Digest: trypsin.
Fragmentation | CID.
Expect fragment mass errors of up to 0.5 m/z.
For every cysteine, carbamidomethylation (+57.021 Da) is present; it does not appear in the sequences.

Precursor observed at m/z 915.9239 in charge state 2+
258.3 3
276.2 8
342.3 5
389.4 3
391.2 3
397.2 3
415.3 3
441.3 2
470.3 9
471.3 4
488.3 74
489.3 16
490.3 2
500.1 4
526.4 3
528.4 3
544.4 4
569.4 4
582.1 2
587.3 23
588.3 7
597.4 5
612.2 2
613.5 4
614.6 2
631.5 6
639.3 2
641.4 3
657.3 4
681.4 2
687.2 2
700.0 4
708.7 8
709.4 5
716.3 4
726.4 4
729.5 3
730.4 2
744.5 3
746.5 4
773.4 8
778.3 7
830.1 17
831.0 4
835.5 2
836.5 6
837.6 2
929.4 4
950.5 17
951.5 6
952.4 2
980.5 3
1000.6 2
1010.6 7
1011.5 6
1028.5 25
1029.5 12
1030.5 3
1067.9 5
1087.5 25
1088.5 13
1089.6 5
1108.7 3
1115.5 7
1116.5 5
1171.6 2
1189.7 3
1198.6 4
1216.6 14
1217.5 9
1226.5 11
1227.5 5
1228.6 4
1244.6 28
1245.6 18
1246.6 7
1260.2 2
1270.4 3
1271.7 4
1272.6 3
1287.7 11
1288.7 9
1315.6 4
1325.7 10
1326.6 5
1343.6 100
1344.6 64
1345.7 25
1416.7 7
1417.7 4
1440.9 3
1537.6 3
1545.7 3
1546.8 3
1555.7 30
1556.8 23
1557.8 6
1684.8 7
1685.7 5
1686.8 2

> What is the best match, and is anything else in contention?
ATLEEAEHFSEVPDEK
ID confidence: confident, 99%

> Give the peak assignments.
y2: 276.2
y3: 391.2
y4: 488.3
y5: 587.3
y8: 950.5
y9: 1087.5
y10: 1216.6
y11: 1287.7
y12: 1416.7
y13: 1545.7
y13++: 773.4
y14++: 830.1
b4: 415.3
b7: 744.5
b9: 1028.5
b10: 1115.5
b11: 1244.6
b12: 1343.6
b14: 1555.7
b15: 1684.8
y4-H2O: 470.3
y5-H2O: 569.4
y10-H2O: 1198.6
b4-H2O: 397.2
b5-H2O: 526.4
b6-H2O: 597.4
b7-H2O: 726.4
b9-H2O: 1010.6
b11-H2O: 1226.5
b12-H2O: 1325.7
b14-H2O: 1537.6
a12: 1315.6
y4 isotope: 489.3
y5 isotope: 588.3
y8 isotope: 951.5
b9-H2O isotope: 1011.5
b9 isotope: 1029.5
y9 isotope: 1088.5
b10 isotope: 1116.5
y10 isotope: 1217.5
b11-H2O isotope: 1227.5
b11 isotope: 1245.6
y11 isotope: 1288.7
b12-H2O isotope: 1326.6
b12 isotope: 1344.6
y12 isotope: 1417.7
y13 isotope: 1546.8
b14 isotope: 1556.8
b15 isotope: 1685.7